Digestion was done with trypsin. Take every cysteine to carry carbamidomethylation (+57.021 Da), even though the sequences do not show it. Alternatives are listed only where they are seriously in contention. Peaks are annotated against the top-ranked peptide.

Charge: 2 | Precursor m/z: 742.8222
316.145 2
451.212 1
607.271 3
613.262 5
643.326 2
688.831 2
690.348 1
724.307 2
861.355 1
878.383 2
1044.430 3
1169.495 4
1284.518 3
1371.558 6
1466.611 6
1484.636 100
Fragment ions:
613.262  y5
878.383  y7
1169.495  y9
1284.518  y10
1371.558  y11
316.145  b3
607.271  b5
1044.430  b9
724.307  y6-NH3
861.355  y7-NH3
1484.636  prec
Peptide call: LSDYQHQGDMYK
Estimated confidence: 99%
Molecular formula: C64H93N17O22S; Precursor mass error: -7.0 ppm; Order not shown by the fragments: Y4-Q5, H6-Q7, G8-D9, M10-K12